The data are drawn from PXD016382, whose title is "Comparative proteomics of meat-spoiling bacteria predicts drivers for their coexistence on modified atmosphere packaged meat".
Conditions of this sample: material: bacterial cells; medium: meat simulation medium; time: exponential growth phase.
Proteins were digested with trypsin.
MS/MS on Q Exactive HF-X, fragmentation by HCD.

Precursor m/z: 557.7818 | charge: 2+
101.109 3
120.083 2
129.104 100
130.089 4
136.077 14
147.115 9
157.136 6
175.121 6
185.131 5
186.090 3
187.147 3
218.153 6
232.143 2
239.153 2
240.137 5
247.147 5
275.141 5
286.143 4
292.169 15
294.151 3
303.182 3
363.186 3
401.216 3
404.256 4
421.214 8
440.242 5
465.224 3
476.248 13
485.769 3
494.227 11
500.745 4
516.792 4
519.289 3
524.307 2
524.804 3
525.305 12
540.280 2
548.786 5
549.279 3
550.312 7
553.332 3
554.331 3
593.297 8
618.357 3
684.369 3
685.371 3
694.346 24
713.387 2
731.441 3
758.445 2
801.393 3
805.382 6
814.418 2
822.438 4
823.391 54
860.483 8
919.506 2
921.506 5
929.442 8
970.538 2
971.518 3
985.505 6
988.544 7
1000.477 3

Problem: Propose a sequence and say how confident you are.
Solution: {"YKETVMMGR": "99%"}

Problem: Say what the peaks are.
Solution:
* 175.121 = y1 +R
* 232.143 = y2 +G
* 363.186 = y3 +M
* 494.227 = y4 +M
* 593.297 = y5 +V
* 694.346 = y6 +T
* 823.391 = y7 +E
* 476.248 = y8^2+ +K
* 292.169 = b2 +YK
* 421.214 = b3 +E
* 805.382 = y7-H2O
* 275.141 = b2-NH3
* 101.109 = immonium K
* 136.077 = immonium Y

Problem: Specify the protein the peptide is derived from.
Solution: Adenylosuccinate lyase (purB, A0AB35FYQ4, Leuconostoc gelidum), residues 131 to 139; it is shared, with other genes numbering 1.